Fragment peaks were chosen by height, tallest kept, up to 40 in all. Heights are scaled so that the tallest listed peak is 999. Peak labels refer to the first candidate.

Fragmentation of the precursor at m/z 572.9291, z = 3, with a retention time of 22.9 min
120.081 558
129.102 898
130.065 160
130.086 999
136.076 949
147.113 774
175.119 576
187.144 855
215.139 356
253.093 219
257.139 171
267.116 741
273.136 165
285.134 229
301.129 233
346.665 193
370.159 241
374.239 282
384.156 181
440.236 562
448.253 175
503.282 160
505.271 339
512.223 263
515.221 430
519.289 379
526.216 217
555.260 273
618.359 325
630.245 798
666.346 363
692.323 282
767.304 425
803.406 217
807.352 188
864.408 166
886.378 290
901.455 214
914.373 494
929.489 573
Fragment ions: 147.113 = y1, 374.239 = y4, 503.282 = y5, 666.346 = y6, 803.406 = y7, 515.221 = b4, 630.245 = b5, 767.304 = b6, 384.156 = b6²⁺, 914.373 = b7, 526.216 = b8²⁺, 129.102 = y1-H2O, 130.086 = y1-NH3, 886.378 = a7, 253.093 = int. DH, 257.139 = int. HF-CO, 273.136 = int. HY-CO, 285.134 = int. HF, 301.129 = int. HY, 120.081 = immonium F, 136.076 = immonium Y
Rank 1: DNREDHFHYEGGIK - confident
Modifications: none
Elemental formula: C74H105N23O25
Calculated mass: 1715.7652 Da
Source protein: DNA gyrase subunit B (gyrB, B4F0U8)

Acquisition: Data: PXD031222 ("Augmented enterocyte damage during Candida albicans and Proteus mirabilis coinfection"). The study covers Candida albicans and Proteus mirabilis HI4320. The proteins underwent trypsin digestion. Spectrometer: Q Exactive HF.